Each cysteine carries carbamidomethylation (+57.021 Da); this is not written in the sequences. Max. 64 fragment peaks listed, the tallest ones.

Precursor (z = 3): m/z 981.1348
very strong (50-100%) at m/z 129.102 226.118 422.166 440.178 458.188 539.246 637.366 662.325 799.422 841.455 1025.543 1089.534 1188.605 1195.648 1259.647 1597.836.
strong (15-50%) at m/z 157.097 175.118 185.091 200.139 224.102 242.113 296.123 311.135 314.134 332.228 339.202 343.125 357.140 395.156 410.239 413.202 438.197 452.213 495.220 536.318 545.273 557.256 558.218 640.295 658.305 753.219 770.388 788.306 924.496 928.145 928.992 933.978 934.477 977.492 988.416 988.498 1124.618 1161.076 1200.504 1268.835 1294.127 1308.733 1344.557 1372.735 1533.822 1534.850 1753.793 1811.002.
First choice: SGPSEVTGSDASGPDPQLAVTM(ox)GFTGFGKK
Est. probability: 98%
PTMs: oxidation on M22
Molecular formula: C126H197N33O46S
Precursor error: +0.5 ppm
Share of listed intensity explained: 73%
Bonds covered: 16 of 29
Organism: Homo sapiens
Precursor neutral mass: 2940.383 Da
Peak labels:
- b5-H2O, 440.178
- y1-H2O, 129.102
- y10, 1089.534
- PQ internal, 226.118
- y12, 1259.647
- y10-CH4SO, 1025.543
- y15, 1597.836
- y8, 841.455
- y15^2, 799.422
- b6-H2O, 539.246
- y12-CH4SO, 1195.648
- b5, 458.188
- y6, 637.366
- y11, 1188.605
- y5, 536.318
- PS-CO internal, 157.097
- y9, 988.498
- y13, 1372.735
- b3, 242.113
- PSEV internal, 413.202
- y18^2 isotope, 934.477
- b6, 557.256
- y9-CH4SO, 924.496
- b4-H2O, 311.135
- y13-CH4SO, 1308.733
- PSE internal, 314.134
- PQLA internal, 410.239
- PQL internal, 339.202
- y3, 332.228
- b3-H2O, 224.102
- y18^2, 933.978
- PSE-H2O internal, 296.123
- b15, 1344.557
- y19^2, 977.492
- PS internal, 185.091
- b7, 658.305
- SGPD internal, 357.140
- y10^2, 545.273
- b11, 988.416
- b7-H2O, 640.295
- b19, 1753.793
- PDPQ internal, 438.197

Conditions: The sample material stems from Homo sapiens. Experimental condition: clinical group: histologically normal; time: fetal; material: ovary; extract: basic reversed-phase peptide fractionation; method: basic reversed-phase fractionation, LTQ Orbitrap Elite; fraction: 16. Peptides were produced with trypsin as the protease. The experiment used HCD for fragmentation.